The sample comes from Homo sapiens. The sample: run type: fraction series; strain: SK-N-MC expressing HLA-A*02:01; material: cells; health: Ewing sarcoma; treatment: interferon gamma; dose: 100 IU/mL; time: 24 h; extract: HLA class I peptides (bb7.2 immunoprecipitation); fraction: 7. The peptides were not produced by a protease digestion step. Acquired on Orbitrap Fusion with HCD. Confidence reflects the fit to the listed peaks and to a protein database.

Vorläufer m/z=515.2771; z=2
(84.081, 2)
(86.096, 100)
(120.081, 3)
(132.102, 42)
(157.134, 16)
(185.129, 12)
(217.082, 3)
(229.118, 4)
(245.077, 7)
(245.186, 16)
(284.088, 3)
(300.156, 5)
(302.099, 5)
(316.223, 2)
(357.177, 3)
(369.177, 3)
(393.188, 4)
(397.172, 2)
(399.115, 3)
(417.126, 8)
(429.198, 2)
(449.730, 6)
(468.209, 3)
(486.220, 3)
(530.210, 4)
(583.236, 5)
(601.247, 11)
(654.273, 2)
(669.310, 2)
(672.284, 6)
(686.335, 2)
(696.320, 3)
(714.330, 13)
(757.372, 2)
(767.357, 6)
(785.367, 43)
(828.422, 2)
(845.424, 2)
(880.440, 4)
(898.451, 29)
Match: ALDEGDIALL
How sure: very high, 99%
Monoisotopic mass: 1028.5390 Da
Intensity explained: 90%
Source protein: 26S proteasome regulatory subunit 7 (PSMC2, P35998)
Position in protein: 24-33
Taxon: Homo sapiens
Order not shown by the fragments: A1-L2
Marked peaks:
(84.081, 2) unknown
(86.096, 100) immonium L/I
(120.081, 3) unknown
(132.102, 42) y1
(157.134, 16) a2
(185.129, 12) b2
(217.082, 3) int DE-CO
(229.118, 4) int LD
(245.077, 7) int DE
(245.186, 16) y2
(284.088, 3) int DEG-H2O
(300.156, 5) b3
(302.099, 5) int DEG
(316.223, 2) y3
(357.177, 3) int GDIA
(369.177, 3) unknown
(393.188, 4) unknown
(397.172, 2) unknown
(399.115, 3) unknown
(417.126, 8) int DEGD
(429.198, 2) b4
(449.730, 6) unknown
(468.209, 3) b5-H2O
(486.220, 3) b5
(530.210, 4) unknown
(583.236, 5) b6-H2O
(601.247, 11) b6
(654.273, 2) unknown
(669.310, 2) unknown
(672.284, 6) unknown
(686.335, 2) a7
(696.320, 3) b7-H2O
(714.330, 13) b7
(757.372, 2) a8
(767.357, 6) b8-H2O
(785.367, 43) b8
(828.422, 2) unknown
(845.424, 2) y8
(880.440, 4) b9-H2O
(898.451, 29) b9